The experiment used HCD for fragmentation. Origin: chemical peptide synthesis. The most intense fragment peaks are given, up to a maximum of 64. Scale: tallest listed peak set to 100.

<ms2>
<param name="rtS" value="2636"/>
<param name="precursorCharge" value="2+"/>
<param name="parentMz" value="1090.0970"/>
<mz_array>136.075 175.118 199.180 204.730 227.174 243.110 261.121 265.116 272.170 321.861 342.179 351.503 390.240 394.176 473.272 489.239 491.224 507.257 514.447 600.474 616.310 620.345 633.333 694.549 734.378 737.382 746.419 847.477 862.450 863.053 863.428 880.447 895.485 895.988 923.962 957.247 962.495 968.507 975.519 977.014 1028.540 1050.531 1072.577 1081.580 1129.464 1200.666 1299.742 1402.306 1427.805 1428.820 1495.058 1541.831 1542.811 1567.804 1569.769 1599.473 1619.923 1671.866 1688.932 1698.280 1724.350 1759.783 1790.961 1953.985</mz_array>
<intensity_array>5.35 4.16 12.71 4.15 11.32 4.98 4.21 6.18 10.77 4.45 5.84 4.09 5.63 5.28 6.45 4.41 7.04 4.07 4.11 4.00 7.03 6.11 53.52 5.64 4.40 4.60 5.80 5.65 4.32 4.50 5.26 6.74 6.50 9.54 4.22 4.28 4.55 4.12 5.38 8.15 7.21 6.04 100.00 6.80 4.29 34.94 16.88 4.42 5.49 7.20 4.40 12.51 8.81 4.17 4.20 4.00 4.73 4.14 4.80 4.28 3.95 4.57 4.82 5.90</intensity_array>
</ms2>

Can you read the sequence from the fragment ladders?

Precursor record: m/z 1090.0970 | charge 2+ | neutral mass 2178.179 Da.

Start at 19.018 (water plus a proton) and follow the y series from the C-terminus:
y1 175.118: +156.100 = R
y2 272.170: +97.052 = P
y ion 633.333: +361.163 = an unresolved gap
y ion 746.419: +113.086 = L/I
y ion 847.477: +101.058 = T
y ion 975.519: +128.042 = Q
y ion 1072.577: +97.058 = P
y ion 1200.666: +128.089 = K
y ion 1299.742: +99.076 = V
y ion 1427.805: +128.063 = Q
y ion 1541.831: +114.026 = N
Final y -> MH+: 637.36 = an unresolved gap

The b-ion series, read from the N-terminus, with a start of 1.007 (one proton):
b2 227.174: +226.167 = possibly L/I + L/I
b3 390.240: +163.066 = Y
b ion 880.447: +490.207 = an unresolved gap

Joining the ladders at b 390.240 and y 1541.831: 248.12 = a gap that may be F + T (this step gives no order)

From these steps alone: <226.167>Y<248.12>NQVKPQTL<361.163>PR. Mass does not tell L from I, so L stands for either.

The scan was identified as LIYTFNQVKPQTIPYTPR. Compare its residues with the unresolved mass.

226.167: LI, 226.168 by calculation
248.12: TF, 248.116 by calculation
361.163: PYT, 361.164 by calculation
Total: 2178.184 Da calculated, 2178.179 Da from the precursor.

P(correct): 0.99
Peak assignments: y9 = 1072.577, y5 = 633.333, y10 = 1200.666, y11 = 1299.742, a2 = 199.180, y13 = 1541.831, b2 = 227.174, y2 = 272.170, y15++ 13C = 895.988, y16++ = 977.014, y12 13C = 1428.820, internal TFNQ = 491.224, y5-NH3 = 616.310, p-NH3++ = 1081.580, b7 = 880.447, y15++ = 895.485, b4-H2O = 473.272, internal YT = 265.116, b5-H2O = 620.345, internal NQV = 342.179, y6 = 746.419, y7 = 847.477, b3 = 390.240, y12 = 1427.805, y8 = 975.519, Y immonium = 136.075, b7-NH3 = 863.428, internal NQ = 243.110, y14 = 1688.932, b8-NH3 = 962.495, b6-H2O = 734.378, b7-H2O = 862.450, internal PY = 261.121, y1 = 175.118, y14-NH3 = 1671.866, y16-NH3++ = 968.507